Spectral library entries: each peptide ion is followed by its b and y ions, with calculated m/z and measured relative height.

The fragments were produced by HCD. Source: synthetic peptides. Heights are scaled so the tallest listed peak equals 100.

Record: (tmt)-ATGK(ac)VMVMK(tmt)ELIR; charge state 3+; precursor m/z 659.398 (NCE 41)
[175.119, 100] (y1)
[288.203, 14] (y2)
[301.207, 43] (b1)
[315.195, 24] (b4++)
[364.729, 11] (b5++)
[401.287, 30] (y3)
[402.255, 14] (b2)
[444.297, 5] (y5++)
[459.276, 15] (b3)
[509.818, 8] (y6++)
[530.330, 11] (y4)
[624.872, 14] (y8++)
[629.382, 91] (b4)
[674.406, 12] (y9++)
[723.932, 18] (b9++)
[728.450, 71] (b5)
[787.970, 22] (y11++)
[788.454, 65] (b10++)
[838.494, 22] (y12++)
[844.996, 17] (b11++)
[859.491, 33] (b6)
[887.588, 7] (y5)
[958.559, 21] (b7)
[1018.628, 22] (y6)
[1089.600, 8] (b8)
[1117.696, 14] (y7)
[1248.737, 26] (y8)
[1347.805, 16] (y9)

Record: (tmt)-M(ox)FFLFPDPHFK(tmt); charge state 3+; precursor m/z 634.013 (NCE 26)
[330.705, 10] (y3++)
[376.276, 4] (y1)
[379.232, 100] (y4++)
[485.271, 9] (y6++)
[523.344, 15] (y2)
[558.806, 1] (y7++)
[660.403, 2] (y3)
[671.342, 2] (b3)
[689.347, 3] (b9++)
[757.456, 4] (y4)
[784.427, 6] (b4)
[872.483, 2] (y5)
[931.495, 8] (b5)
[969.536, 2] (y6)
[1143.575, 31] (b7)

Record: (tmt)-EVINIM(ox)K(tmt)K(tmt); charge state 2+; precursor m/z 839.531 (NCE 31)
[359.213, 87] (b1)
[376.276, 47] (y1)
[458.281, 100] (b2)
[497.330, 5] (y4++)
[554.352, 15] (y5++)
[571.365, 99] (b3)
[610.894, 20] (y6++)
[651.896, 14] (b7++)
[660.428, 61] (y7++)
[685.408, 73] (b4)
[733.534, 32] (y2)
[798.492, 82] (b5)
[880.569, 43] (y3)
[945.528, 14] (b6)
[993.653, 18] (y4)
[1107.696, 79] (y5)
[1220.780, 52] (y6)
[1302.786, 14] (b7)
[1319.849, 30] (y7)

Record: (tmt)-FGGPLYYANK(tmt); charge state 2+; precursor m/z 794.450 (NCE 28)
[376.276, 100] (y1)
[377.239, 100] (b1)
[434.260, 45] (b2)
[490.319, 51] (y2)
[491.282, 71] (b3)
[561.356, 65] (y3)
[588.334, 10] (b4)
[701.418, 51] (b5)
[724.419, 95] (y4)
[864.482, 63] (b6)
[887.482, 46] (y5)
[1027.545, 27] (b7)
[1097.619, 39] (y7)
[1098.582, 30] (b8)
[1154.641, 24] (y8)

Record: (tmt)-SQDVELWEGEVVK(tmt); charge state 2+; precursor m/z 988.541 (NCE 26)
[317.202, 16] (b1)
[376.276, 96] (y1)
[445.261, 16] (b2)
[475.344, 40] (y2)
[560.288, 100] (b3)
[574.413, 30] (y3)
[659.356, 31] (b4)
[703.455, 5] (y4)
[760.477, 53] (y5)
[788.399, 47] (b5)
[889.519, 36] (y6)
[901.483, 56] (b6)
[1075.599, 40] (y7)
[1087.562, 27] (b7)
[1188.683, 23] (y8)
[1216.605, 30] (b8)
[1273.626, 4] (b9)
[1317.725, 17] (y9)
[1402.669, 15] (b10)
[1416.794, 34] (y10)
[1501.737, 14] (b11)
[1531.821, 5] (y11)
[1600.806, 17] (b12)
[1659.879, 4] (y12)

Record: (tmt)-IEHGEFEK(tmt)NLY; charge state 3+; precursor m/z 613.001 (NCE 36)
[182.081, 7] (y1)
[295.165, 4] (y2)
[305.182, 70] (b3++)
[333.692, 50] (b4++)
[343.254, 15] (b1)
[398.214, 70] (b5++)
[471.748, 14] (b6++)
[472.297, 100] (b2)
[536.269, 12] (b7++)
[609.356, 29] (b3)
[666.377, 11] (b4)
[714.898, 5] (b8++)
[766.466, 16] (y4)
[771.919, 9] (b9++)
[795.420, 19] (b5)
[895.509, 10] (y5)
[1042.577, 10] (y6)
[1071.531, 7] (b7)
[1228.641, 4] (y8)

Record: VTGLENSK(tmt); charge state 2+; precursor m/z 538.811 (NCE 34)
[201.123, 15] (b2)
[258.145, 19] (b3)
[371.229, 5] (b4)
[376.276, 28] (y1)
[463.308, 46] (y2)
[577.351, 94] (y3)
[706.393, 100] (y4)
[819.477, 7] (y5)
[876.499, 43] (y6)

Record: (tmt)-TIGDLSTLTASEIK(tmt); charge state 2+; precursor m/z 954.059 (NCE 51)
[331.218, 73] (b1)
[376.276, 29] (y1)
[444.302, 17] (b2)
[489.360, 10] (y2)
[501.323, 18] (b3)
[616.350, 100] (b4)
[618.402, 2] (y3)
[705.434, 3] (y4)
[729.434, 14] (b5)
[776.472, 1] (y5)
[816.466, 11] (b6)
[917.514, 4] (b7)
[1030.598, 1] (b8)

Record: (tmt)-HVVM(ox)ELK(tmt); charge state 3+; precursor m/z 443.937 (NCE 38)
[184.118, 5] (b1++)
[233.652, 9] (b2++)
[283.187, 15] (b3++)
[356.704, 19] (b4++)
[367.229, 100] (b1)
[376.276, 73] (y1)
[383.223, 1] (y4++)
[421.226, 3] (b5++)
[466.298, 72] (b2)
[489.360, 40] (y2)
[565.366, 29] (b3)
[618.402, 28] (y3)
[712.401, 2] (b4)
[765.438, 4] (y4)
[841.444, 2] (b5)

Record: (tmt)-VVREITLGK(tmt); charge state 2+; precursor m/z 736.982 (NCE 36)
[329.239, 63] (b1)
[376.276, 100] (y1)
[428.307, 24] (b2)
[433.297, 66] (y2)
[520.837, 6] (b7++)
[523.332, 10] (y7++)
[546.381, 38] (y3)
[549.348, 8] (b8++)
[572.866, 24] (y8++)
[584.408, 33] (b3)
[647.429, 47] (y4)
[713.451, 31] (b4)
[760.513, 40] (y5)
[826.535, 16] (b5)
[889.556, 52] (y6)
[927.582, 11] (b6)
[1040.667, 19] (b7)
[1045.657, 12] (y7)
[1097.688, 31] (b8)
[1144.725, 20] (y8)

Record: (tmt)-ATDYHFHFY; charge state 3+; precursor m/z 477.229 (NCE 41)
[182.081, 8] (y1)
[301.207, 9] (b1)
[329.150, 3] (y2)
[375.672, 1] (y5++)
[402.255, 8] (b2)
[409.206, 6] (b5++)
[466.208, 3] (y3)
[517.282, 100] (b3)
[613.277, 1] (y4)
[680.345, 62] (b4)
[817.404, 20] (b5)
[964.473, 4] (b6)

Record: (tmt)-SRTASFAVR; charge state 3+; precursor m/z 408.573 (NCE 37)
[175.119, 100] (y1)
[237.155, 16] (b2++)
[246.650, 2] (y4++)
[274.187, 17] (y2)
[287.679, 3] (b3++)
[317.202, 11] (b1)
[323.198, 2] (b4++)
[345.224, 51] (y3)
[366.714, 24] (b5++)
[440.248, 54] (b6++)
[454.259, 4] (y8++)
[473.303, 2] (b2)
[475.766, 48] (b7++)
[492.293, 47] (y4)
[525.301, 12] (b8++)
[579.325, 66] (y5)
[650.362, 33] (y6)
[732.420, 6] (b5)
[751.410, 22] (y7)
[879.489, 13] (b6)
[950.526, 7] (b7)

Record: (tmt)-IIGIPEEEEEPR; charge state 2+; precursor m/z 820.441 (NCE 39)
[175.119, 13] (y1)
[272.172, 100] (y2)
[343.254, 56] (b1)
[401.214, 8] (y3)
[456.338, 20] (b2)
[513.360, 50] (b3)
[530.257, 9] (y4)
[626.444, 38] (b4)
[659.299, 7] (y5)
[788.342, 6] (y6)
[852.539, 3] (b6)
[981.582, 3] (b7)
[1014.437, 23] (y8)
[1110.624, 2] (b8)
[1127.521, 2] (y9)
[1184.543, 12] (y10)
[1239.667, 3] (b9)
[1297.627, 14] (y11)
[1368.710, 4] (b10)
[1465.762, 1] (b11)

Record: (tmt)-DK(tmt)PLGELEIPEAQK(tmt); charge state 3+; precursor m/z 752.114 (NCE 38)
[345.197, 34] (b1)
[351.731, 14] (b2++)
[376.276, 48] (y1)
[400.258, 6] (b3++)
[401.237, 9] (y5++)
[456.800, 12] (b4++)
[485.310, 20] (b5++)
[504.334, 21] (y2)
[549.832, 100] (b6++)
[575.371, 39] (y3)
[606.374, 34] (b7++)
[670.895, 46] (b8++)
[702.455, 11] (b2)
[704.414, 15] (y4)
[727.437, 4] (b9++)
[799.508, 1] (b3)
[801.467, 46] (y5)
[912.592, 2] (b4)
[914.551, 4] (y6)
[969.613, 3] (b5)
[1043.593, 1] (y7)
[1098.656, 9] (b6)
[1156.677, 1] (y8)
[1211.740, 4] (b7)
[1340.783, 6] (b8)